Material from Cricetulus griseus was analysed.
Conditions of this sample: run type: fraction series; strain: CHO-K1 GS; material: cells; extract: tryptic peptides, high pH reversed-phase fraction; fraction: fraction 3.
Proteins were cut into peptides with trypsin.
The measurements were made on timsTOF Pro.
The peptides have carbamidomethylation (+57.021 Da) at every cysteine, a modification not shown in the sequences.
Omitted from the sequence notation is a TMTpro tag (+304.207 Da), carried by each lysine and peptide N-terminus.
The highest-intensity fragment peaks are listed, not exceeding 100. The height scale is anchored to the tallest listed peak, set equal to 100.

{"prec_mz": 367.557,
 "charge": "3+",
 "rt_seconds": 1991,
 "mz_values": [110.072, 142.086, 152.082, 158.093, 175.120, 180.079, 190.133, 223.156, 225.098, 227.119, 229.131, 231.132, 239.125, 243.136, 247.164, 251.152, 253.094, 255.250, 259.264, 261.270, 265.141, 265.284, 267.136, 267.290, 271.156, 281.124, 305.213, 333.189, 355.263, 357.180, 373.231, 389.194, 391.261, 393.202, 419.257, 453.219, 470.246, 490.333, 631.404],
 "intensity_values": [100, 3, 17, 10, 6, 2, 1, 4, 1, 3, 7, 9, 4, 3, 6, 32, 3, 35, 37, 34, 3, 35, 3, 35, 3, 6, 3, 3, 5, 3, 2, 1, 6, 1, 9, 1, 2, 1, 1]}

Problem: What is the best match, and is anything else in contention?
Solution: NVLHSAR (95%)

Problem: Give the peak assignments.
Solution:
y1 +R 175.120
y3 +SA 333.189
y4 +H 470.246
b1 +N 419.257
b3 +VL 631.404
y1-NH3 158.093
y2-NH3 229.131
y4-NH3 453.219
a1 391.261
a2 490.333
imm(H) 110.072
intact tag 305.213

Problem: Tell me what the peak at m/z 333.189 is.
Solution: The ion observed at m/z 333.189 is y3. It represents the last 3 residues (SAR), charge 1+.

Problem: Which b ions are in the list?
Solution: b1 and b3.